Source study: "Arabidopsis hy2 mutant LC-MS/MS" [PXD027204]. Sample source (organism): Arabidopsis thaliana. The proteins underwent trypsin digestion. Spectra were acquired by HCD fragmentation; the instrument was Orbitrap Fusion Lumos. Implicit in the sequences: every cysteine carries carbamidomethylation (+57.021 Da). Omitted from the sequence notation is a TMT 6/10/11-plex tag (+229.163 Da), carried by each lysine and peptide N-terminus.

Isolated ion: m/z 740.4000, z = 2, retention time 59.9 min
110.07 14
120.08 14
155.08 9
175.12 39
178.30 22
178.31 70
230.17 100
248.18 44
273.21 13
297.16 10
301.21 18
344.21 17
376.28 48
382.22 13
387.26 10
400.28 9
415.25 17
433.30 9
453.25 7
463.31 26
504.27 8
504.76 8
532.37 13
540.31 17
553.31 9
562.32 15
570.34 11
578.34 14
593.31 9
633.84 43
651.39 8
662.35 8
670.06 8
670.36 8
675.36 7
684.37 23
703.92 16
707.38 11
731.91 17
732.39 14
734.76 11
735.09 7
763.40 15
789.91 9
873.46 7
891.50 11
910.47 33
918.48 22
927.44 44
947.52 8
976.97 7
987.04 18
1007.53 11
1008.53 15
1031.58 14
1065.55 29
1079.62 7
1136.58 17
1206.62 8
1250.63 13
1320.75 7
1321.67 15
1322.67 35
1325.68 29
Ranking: {"NAFGGSFPAQVR": "99%"}
Mods: only the fixed ones
Theoretical neutral mass: 1478.7833 Da
Backbone bonds with an ion: 7 of 11
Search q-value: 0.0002
Neutral mass: 1478.785 Da
Interpreted peaks:
- imm. F, 120.08
- y1+, 175.12
- whole tag, 230.17
- PAQ internal, 297.16
- b1+, 344.21
- a2+, 387.26
- b2+, 415.25
- y5-NH3+, 553.31
- b3+, 562.32
- y5+, 570.34
- b6+, 763.40
- b7+, 910.47
- y9+, 918.48
- y10+, 1065.55
- y11+, 1136.58
- b10+, 1206.62